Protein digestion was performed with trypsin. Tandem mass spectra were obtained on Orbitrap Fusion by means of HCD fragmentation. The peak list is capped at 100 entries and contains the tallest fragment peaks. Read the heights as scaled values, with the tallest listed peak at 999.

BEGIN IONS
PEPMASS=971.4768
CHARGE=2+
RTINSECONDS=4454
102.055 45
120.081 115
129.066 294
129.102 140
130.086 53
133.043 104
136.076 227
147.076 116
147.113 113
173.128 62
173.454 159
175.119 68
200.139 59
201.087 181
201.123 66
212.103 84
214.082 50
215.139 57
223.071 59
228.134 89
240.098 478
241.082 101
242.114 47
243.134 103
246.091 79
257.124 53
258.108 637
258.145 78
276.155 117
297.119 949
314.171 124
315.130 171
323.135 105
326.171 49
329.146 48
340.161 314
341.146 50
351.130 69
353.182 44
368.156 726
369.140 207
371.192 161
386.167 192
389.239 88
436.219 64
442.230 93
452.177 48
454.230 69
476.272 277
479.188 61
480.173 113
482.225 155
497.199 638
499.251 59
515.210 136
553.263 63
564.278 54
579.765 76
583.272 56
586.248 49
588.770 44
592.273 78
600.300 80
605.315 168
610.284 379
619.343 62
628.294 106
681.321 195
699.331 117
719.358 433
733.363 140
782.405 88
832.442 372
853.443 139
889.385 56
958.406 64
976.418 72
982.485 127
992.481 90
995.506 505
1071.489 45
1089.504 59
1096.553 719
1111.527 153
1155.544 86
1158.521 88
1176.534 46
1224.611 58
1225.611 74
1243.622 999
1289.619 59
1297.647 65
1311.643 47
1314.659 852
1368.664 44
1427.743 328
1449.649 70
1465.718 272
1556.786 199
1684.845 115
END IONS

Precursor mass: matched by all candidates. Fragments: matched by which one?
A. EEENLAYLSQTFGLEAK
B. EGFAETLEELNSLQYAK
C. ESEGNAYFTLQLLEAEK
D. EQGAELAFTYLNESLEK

It is D, EQGAELAFTYLNESLEK.

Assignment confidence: 99%
What each peak is:
a1 102.06
imm F 120.08
int. GA 129.07
y1-H2O 129.10
y1-NH3 130.09
imm Y 136.08
y1 147.11
int. SL-CO 173.13
int. LN-CO 200.14
int. AE 201.09
int. SL 201.12
int. EL-CO 215.14
int. LN 228.13
b2-H2O 240.10
b2-NH3 241.08
int. EL 243.13
int. QGA 257.12
b2 258.11
y2-H2O 258.15
y2 276.16
b3-H2O 297.12
int. AEL 314.17
b3 315.13
b4-H2O 368.16
b4-NH3 369.14
int. GAEL 371.19
b4 386.17
y3 389.24
y4 476.27
b5-H2O 497.20
b5 515.21
a6 600.30
y5 605.32
b6-H2O 610.28
b6 628.29
b7-H2O 681.32
b7 699.33
y6 719.36
y7 832.44
y8 995.51
y9 1096.55
y10-H2O 1225.61
y10 1243.62
y11 1314.66
y12 1427.74
b13-NH3 1449.65
y13 1556.79
y15 1684.85
Likely co-fragmented peptide: YPTHGDFASISLC(cam)PGSLEEAYTETIR [z=3] - y1 175.12, y5 619.34, y6 782.41, y7 853.44, b8 889.39, b9 976.42, y8 982.49, b10 1089.50, y9 1111.53, b11 1176.53, y10 1224.61, b12 1289.62, y11 1311.64, y12 1368.66, y13 1465.72